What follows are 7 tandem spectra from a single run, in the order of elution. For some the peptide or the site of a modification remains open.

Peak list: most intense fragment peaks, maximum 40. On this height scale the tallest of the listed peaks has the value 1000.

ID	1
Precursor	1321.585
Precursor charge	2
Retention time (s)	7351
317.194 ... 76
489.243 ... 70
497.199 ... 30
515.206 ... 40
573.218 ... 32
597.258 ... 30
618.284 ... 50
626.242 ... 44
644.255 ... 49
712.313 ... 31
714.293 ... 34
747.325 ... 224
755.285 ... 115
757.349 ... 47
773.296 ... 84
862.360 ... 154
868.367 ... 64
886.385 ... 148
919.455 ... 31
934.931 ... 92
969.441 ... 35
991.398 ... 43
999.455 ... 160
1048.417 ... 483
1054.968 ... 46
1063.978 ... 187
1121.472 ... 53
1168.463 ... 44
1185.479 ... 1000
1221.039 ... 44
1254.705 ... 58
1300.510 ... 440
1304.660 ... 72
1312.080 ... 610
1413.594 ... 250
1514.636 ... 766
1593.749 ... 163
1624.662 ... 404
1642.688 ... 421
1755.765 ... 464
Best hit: EAAQDEELLQTLDHGEDEEGDAAR with an M+1 precursor
Match probability: 99%
Modified residues: none
Monoisotopic mass: 2640.1423 Da
Cleavages seen: 18 of 23
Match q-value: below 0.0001
Precursor neutral mass: 2641.155 Da (M+1 peak)
Assigned peaks: {"y3": 317.194, "y5": 489.243, "b5-H2O": 497.199, "b5": 515.206, "y6": 618.284, "b6-H2O": 626.242, "b6": 644.255, "y7": 747.325, "b7-H2O": 755.285, "b7": 773.296, "y8": 862.360, "b8-H2O": 868.367, "b8": 886.385, "y17^2+": 934.931, "y9": 991.398, "b9": 999.455, "y10": 1048.417, "y19-H2O^2+": 1054.968, "y19^2+": 1063.978, "y20^2+": 1121.472, "y11-NH3": 1168.463, "y11": 1185.479, "y22^2+": 1221.039, "y12": 1300.510, "prec-H2O^2+": 1312.080, "y13": 1413.594, "y14": 1514.636, "b14": 1593.749, "y15-H2O": 1624.662, "y15": 1642.688, "y16": 1755.765}

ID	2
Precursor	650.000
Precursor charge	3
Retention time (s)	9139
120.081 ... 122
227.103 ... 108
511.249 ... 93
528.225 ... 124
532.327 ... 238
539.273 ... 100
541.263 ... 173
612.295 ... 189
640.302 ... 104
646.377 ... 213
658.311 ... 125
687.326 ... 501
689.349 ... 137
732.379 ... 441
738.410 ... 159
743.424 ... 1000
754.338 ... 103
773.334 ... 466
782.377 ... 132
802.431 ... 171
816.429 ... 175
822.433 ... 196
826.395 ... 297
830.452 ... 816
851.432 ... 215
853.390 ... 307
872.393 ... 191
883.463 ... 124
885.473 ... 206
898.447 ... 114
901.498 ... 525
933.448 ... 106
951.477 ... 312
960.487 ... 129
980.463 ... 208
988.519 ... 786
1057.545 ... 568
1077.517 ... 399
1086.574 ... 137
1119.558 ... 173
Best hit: VDPSEVQAMSASPNPFLR with an M+3 precursor
Match probability: 90%
Modified residues: none
Monoisotopic mass: 1943.9411 Da
Cleavages seen: 8 of 17
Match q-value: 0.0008
Precursor neutral mass: 1946.978 Da (M+3 peak)
Assigned peaks: {"imm. F": 120.081, "b5": 528.225, "y4": 532.327, "internal PSEVQ": 541.263, "internal PSEVQA": 612.295, "y5": 646.377, "y6": 743.424, "b8": 826.395, "y7": 830.452, "y8-H2O": 883.463, "y8": 901.498, "y9": 988.519, "y10": 1119.558}

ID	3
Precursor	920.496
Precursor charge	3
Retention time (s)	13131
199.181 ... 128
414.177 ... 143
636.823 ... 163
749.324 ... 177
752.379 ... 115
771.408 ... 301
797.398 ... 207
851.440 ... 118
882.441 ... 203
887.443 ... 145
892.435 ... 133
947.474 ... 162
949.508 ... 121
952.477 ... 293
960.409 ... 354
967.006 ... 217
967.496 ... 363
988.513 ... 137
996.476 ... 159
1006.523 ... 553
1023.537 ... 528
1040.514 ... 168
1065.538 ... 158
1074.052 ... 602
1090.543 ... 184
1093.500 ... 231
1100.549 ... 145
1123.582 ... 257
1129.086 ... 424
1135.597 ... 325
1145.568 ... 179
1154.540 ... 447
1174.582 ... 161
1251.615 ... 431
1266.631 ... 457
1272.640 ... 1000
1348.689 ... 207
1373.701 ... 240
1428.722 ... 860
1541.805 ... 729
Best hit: LLGEAQTLYEVLGVHEGTTTEEIKK with an M+1 precursor
Match probability: 90%
Modified residues: none
Monoisotopic mass: 2757.4436 Da
Cleavages seen: 10 of 24
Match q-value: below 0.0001
Precursor neutral mass: 2758.466 Da (M+1 peak)
Assigned peaks: {"a2": 199.181, "y11^2+": 636.823, "y14^2+": 771.408, "b18-NH3^2+": 947.474, "y8": 949.508, "y17^2+": 967.006, "y9-H2O": 988.513, "y9": 1006.523, "y18^2+": 1023.537, "y19-NH3^2+": 1065.538, "y19^2+": 1074.052, "b10-H2O": 1100.549, "y20-H2O^2+": 1129.086, "y10": 1135.597, "y23^2+": 1266.631, "y11": 1272.640, "y13": 1428.722, "y14": 1541.805}

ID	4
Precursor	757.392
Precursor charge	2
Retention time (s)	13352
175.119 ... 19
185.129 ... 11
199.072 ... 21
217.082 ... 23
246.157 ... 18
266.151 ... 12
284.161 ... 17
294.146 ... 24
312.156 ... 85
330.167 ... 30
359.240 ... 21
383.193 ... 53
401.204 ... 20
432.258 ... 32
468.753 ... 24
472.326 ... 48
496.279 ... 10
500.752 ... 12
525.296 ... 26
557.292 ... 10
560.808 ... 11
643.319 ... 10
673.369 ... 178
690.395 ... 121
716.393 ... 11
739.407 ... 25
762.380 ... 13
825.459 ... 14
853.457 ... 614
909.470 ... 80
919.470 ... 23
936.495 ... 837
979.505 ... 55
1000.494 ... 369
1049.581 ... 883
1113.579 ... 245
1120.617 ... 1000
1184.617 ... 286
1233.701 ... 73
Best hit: ESIALM[+15.9949]YW[+31.9898]LLAR
Match probability: 90%
Modified residues: oxidation on M6 and dioxidation on W8
Monoisotopic mass: 1512.7647 Da
Cleavages seen: 10 of 11
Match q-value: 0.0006
Precursor neutral mass: 1512.769 Da
Assigned peaks: {"y1": 175.119, "internal IA": 185.129, "b2-H2O": 199.072, "b2": 217.082, "y2": 246.157, "b3-H2O": 312.156, "b3": 330.167, "y3": 359.240, "b4-H2O": 383.193, "b4": 401.204, "y7-CH4SO^2+": 468.753, "y4": 472.326, "b5-H2O": 496.279, "y7^2+": 500.752, "y8-CH4SO^2+": 525.296, "y8^2+": 557.292, "b6-H2O": 643.319, "y5-NH3": 673.369, "y5": 690.395, "y6": 853.457, "y7-CH4SO": 936.495, "y7": 1000.494, "y8-CH4SO": 1049.581, "y8": 1113.579, "y9-CH4SO": 1120.617, "y9": 1184.617, "y10-CH4SO": 1233.701}

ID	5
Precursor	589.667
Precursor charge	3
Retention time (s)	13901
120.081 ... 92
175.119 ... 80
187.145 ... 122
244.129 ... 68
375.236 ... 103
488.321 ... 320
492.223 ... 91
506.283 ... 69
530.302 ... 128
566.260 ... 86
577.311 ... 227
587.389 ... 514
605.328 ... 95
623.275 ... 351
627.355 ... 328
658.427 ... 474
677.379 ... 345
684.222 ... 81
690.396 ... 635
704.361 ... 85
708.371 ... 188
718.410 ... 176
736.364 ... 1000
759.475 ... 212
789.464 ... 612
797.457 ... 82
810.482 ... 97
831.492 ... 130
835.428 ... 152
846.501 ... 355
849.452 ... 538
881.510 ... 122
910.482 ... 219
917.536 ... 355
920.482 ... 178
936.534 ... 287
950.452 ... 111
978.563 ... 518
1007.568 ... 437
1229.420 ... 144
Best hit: VDHVDGILASTAVLLSR with an M+1 precursor
Match probability: 99%
Modified residues: none
Monoisotopic mass: 1764.9734 Da
Cleavages seen: 11 of 16
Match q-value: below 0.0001
Precursor neutral mass: 1765.979 Da (M+1 peak)
Assigned peaks: {"y1": 175.119, "y3": 375.236, "y4": 488.321, "b5": 566.260, "y5": 587.389, "b6": 623.275, "y6": 658.427, "a7": 708.371, "b7": 736.364, "y7": 759.475, "y8": 846.501, "b8": 849.452, "y9": 917.536, "b9": 920.482}

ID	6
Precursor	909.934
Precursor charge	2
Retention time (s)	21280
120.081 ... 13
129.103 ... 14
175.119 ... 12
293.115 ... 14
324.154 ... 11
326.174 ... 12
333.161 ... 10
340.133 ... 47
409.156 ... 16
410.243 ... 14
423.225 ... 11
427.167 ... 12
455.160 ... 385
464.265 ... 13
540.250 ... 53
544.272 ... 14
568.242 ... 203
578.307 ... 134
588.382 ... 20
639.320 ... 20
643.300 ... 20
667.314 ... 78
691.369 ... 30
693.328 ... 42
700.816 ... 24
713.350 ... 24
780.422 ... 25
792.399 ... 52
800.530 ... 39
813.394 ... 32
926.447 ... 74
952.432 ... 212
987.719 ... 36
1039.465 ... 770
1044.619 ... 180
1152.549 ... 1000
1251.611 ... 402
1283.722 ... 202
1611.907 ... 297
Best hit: C[+39.9949]PVDLVLSC[+57.0215]VDNFAAR
Match probability: 70%
Other candidates: another sequence or form 30%
Precursor neutral mass: 1817.853 Da
Assigned peaks: {"imm. F": 120.081, "y1": 175.119, "b3": 340.133, "a4": 427.167, "b4": 455.160, "y4": 464.265, "a5": 540.250, "b5": 568.242, "y5": 578.307, "a6": 639.320, "b6": 667.314, "y6": 693.328, "y7": 792.399, "y8": 952.432, "y9": 1039.465, "y10": 1152.549, "y11": 1251.611}

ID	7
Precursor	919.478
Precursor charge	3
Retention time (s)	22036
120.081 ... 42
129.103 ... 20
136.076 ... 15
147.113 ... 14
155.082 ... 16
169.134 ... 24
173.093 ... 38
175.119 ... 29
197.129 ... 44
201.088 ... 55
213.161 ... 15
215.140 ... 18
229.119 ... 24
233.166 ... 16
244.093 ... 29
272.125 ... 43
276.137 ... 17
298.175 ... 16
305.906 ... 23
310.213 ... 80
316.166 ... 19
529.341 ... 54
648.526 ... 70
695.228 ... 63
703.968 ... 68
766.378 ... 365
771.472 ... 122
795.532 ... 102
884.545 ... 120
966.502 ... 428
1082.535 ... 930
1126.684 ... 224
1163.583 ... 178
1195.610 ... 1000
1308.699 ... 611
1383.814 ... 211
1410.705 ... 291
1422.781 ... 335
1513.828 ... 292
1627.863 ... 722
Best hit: AEAADDEVTLLDEEKELLEILQLR with an M+1 precursor
Match probability: 90%
Modified residues: none
Monoisotopic mass: 2754.4175 Da
Cleavages seen: 9 of 23
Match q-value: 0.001
Precursor neutral mass: 2755.412 Da (M+1 peak)
Assigned peaks: {"a2": 173.093, "y1": 175.119, "b2": 201.088, "b3": 272.125, "y4": 529.341, "y6": 771.472, "y7": 884.545, "y9": 1126.684, "y11": 1383.814, "y13": 1627.863}

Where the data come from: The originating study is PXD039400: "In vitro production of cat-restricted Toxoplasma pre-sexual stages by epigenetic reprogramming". The study's record names Homo sapiens and Toxoplasma gondii RH. Sample details: strain: RH AP2XII-1 mAID / AP2XI-2 mAID; material: infected human foreskin fibroblast cells; genotype: AP2XII-1 and AP2XI-2 conditional double knockdown (auxin-inducible degron); treatment: indole-3-acetic acid (AP2 depletion); time: 48 h; medium: DMEM with 10% fetal bovine serum. Protease for the digest: trypsin. Instrument for these spectra: Q Exactive HF.